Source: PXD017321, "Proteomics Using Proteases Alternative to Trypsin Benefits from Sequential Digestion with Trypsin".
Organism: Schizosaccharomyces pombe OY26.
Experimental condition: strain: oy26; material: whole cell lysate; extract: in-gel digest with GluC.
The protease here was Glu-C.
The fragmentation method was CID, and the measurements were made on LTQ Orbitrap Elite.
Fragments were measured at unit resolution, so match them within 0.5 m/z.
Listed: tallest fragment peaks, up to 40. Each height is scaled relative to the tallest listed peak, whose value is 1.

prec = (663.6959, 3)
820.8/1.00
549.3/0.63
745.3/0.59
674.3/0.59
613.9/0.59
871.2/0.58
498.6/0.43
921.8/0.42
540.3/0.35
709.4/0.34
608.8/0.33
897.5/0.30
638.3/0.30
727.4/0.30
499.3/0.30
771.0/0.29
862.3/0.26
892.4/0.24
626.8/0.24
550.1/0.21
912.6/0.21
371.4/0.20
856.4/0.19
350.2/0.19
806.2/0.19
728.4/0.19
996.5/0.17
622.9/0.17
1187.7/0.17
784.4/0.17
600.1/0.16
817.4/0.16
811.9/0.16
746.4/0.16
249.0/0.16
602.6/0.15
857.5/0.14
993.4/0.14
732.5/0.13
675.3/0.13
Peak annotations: 249.0 [y2] | 350.2 [y3] | 674.3 [y7] | 745.3 [y8] | 892.4 [y9] | 993.4 [y10] | 784.4 [b8] | 897.5 [b9] | 996.5 [b10] | 498.6 [b10(2+)] | 549.3 [b11(2+)] | 622.9 [b12(2+)] | 771.0 [b16(2+)] | 820.8 [b17(2+)] | 871.2 [b18(2+)] | 921.8 [b19(2+)] | 540.3 [b11-H2O(2+)] | 613.9 [b12-H2O(2+)] | 912.6 [b19-H2O(2+)] | 675.3 [y7+i] | 746.4 [y8+i]
Best candidate: TGVIKPGMIVTFAPAGVTTE (0.99)
Modified residues: none
Formula: C90H149N21O27S
Calculated monoisotopic mass: 1988.0652 Da
Precursor mass error: +0.3 ppm
Matched intensity: 64%
Cleavages seen: 10 of 19
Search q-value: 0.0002
Residues whose order the peaks leave open: T1-M8, P14-G16